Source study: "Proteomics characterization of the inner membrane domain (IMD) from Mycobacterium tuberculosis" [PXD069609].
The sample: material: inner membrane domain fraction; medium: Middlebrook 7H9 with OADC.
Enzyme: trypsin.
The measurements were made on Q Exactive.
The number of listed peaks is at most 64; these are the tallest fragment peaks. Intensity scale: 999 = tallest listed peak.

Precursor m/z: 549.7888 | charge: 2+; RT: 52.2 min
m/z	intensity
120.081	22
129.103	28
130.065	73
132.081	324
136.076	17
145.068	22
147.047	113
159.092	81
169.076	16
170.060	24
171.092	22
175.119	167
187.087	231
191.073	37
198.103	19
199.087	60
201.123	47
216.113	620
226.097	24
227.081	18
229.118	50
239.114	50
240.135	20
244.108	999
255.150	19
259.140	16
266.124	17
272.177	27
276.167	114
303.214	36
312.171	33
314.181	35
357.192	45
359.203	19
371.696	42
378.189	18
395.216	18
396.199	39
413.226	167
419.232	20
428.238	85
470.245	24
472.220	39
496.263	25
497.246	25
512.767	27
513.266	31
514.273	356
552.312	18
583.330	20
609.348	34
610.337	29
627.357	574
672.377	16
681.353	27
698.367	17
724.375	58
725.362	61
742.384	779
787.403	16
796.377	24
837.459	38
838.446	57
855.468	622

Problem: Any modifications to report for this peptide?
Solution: Nope.

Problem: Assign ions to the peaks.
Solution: 175.119 is y1, 276.167 is y2, 413.226 is y3, 514.273 is y4, 627.357 is y5, 314.181 is y5^2+, 742.384 is y6, 371.696 is y6^2+, 855.468 is y7, 428.238 is y7^2+, 244.108 is b2, 357.192 is b3, 472.220 is b4, 259.140 is y2-NH3, 395.216 is y3-H2O, 396.199 is y3-NH3, 496.263 is y4-H2O, 497.246 is y4-NH3, 609.348 is y5-H2O, 610.337 is y5-NH3, 724.375 is y6-H2O, 725.362 is y6-NH3, 837.459 is y7-H2O, 838.446 is y7-NH3, 419.232 is y7-H2O^2+, 512.767 is y8-NH3^2+, 226.097 is b2-H2O, 216.113 is a2, 201.123 is internal LD-CO, 229.118 is internal LD, 239.114 is internal TH, 159.092 is immonium W, 513.266 is y8-NH3^2+ isotope

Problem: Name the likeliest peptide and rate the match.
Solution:
1. GWLDLTHTR (99%)

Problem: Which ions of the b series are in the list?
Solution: b2, b3 and b4.

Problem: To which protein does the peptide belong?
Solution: Metallophosphoesterase (A4S10_03849, A0A045H961), residues 157 to 165; number of other genes with the same peptide: 1.